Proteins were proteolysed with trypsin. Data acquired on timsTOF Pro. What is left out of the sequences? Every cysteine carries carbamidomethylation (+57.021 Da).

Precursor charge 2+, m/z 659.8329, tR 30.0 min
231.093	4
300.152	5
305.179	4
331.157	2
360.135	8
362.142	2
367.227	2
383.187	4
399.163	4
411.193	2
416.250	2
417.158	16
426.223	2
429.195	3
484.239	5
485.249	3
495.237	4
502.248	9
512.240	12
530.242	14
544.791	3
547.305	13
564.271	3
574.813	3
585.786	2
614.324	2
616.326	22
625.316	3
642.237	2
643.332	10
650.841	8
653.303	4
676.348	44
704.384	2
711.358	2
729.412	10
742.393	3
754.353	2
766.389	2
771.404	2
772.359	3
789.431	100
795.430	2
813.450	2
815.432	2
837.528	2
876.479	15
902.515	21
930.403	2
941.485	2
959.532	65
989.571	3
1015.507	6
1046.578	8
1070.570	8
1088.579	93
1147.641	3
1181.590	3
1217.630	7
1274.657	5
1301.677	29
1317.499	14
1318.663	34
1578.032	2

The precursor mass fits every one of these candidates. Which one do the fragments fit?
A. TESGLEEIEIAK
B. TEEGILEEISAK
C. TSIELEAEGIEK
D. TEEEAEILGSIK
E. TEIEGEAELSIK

Option B, TEEGILEEISAK.

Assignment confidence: almost certain
Explained peaks: 305.179 y3; 547.305 y5; 676.348 y6; 789.431 y7; 902.515 y8; 959.532 y9; 1088.579 y10; 544.791 y10 2+; 1217.630 y11; 231.093 b2; 360.135 b3; 417.158 b4; 530.242 b5; 643.332 b6; 772.359 b7; 1070.570 y10-H2O; 512.240 b5-H2O; 625.316 b6-H2O; 754.353 b7-H2O; 502.248 a5; 650.841 precursor-H2O 2+; 1318.663 precursor; 300.152 int. EGI; 429.195 int. EEGI
Probable second peptide in the scan: TATGIFLPDSAVK (2+), giving 331.157 b4; 616.326 y6; 729.412 y7; 876.479 y8; 1046.578 y10